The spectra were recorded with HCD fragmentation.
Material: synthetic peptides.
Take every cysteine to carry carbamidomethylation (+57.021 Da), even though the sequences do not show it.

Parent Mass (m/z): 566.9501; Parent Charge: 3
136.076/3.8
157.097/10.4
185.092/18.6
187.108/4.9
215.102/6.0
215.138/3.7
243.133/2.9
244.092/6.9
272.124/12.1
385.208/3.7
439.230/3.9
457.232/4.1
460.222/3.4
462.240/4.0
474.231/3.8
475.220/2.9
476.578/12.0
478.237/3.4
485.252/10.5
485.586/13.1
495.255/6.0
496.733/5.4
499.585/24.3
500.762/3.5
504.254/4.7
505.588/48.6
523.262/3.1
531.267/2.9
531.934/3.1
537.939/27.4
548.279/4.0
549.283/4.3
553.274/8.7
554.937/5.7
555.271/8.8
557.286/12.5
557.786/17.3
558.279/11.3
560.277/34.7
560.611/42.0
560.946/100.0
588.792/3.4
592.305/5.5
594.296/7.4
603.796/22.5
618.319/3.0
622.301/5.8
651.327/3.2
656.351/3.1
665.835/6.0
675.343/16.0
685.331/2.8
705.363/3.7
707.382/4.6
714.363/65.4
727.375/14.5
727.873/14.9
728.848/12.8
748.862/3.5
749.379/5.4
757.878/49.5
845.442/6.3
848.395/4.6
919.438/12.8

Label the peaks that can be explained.
523.262	y4+
594.296	y5+
707.382	y6+
592.305	y10++
665.835	y11++
714.363	y12++
476.578	y12+++
757.878	y13++
505.588	y13+++
537.939	y14+++
185.092	b2+
272.124	b3+
496.733	b9++
553.274	b10++
588.792	b11++
705.363	y12-H2O++
157.097	a2+
560.946	parent-H2O+++
136.076	imm Y

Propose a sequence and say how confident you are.
SPSPFTHTHLAQGYR
Assignment confidence: secure, 99%
Other candidates: none close